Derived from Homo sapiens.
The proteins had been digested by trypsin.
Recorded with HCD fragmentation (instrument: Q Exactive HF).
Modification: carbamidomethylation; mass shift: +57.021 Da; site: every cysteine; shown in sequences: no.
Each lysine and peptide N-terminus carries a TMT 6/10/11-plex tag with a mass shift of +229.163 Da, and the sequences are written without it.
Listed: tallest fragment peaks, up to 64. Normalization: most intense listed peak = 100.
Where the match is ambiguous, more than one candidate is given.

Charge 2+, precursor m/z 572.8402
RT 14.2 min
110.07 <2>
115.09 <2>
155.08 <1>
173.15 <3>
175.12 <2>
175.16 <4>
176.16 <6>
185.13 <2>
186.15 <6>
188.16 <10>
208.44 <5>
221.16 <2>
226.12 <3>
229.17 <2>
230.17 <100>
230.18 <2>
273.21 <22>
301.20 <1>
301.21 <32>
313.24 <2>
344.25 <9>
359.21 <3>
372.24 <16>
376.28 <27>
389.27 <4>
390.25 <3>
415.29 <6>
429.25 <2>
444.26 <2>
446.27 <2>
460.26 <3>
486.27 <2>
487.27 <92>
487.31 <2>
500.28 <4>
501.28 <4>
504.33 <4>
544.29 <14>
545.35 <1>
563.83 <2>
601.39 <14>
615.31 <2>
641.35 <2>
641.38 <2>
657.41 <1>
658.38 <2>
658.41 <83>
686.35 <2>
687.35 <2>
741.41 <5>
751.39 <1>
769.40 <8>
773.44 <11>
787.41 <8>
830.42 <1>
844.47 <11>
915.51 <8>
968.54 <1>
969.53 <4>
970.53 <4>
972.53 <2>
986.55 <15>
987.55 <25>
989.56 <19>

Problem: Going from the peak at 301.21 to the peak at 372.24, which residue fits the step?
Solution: Gap 71.03: alanine (A), residue mass 71.04.

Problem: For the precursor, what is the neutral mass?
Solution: M = (m/z − 1.00728) × 2 = 1143.666 Da.

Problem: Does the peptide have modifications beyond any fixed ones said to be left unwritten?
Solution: No, nothing to report.

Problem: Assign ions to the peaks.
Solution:
376.28,y1
504.33,y2
601.39,y3
658.41,y4
773.44,y5
844.47,y6
301.21,b1
372.24,b2
487.27,b3
544.29,b4
641.35,b5
769.40,b6
487.31,y2-NH3
641.38,y4-NH3
751.39,b6-H2O
273.21,a1
344.25,a2
741.41,a6
563.83,precursor-H2O^2+
155.08,internal GP
226.12,internal PQ
230.17,cleaved tag

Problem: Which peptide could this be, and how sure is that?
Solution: AADGPQK (99%)

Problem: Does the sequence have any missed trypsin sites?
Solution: Zero.

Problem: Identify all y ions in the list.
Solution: y1, y2, y3, y4, y5 and y6.

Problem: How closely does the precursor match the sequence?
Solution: The error is +0.4 ppm relative to the theoretical m/z of 572.8400.

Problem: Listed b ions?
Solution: b1, b2, b3, b4, b5 and b6.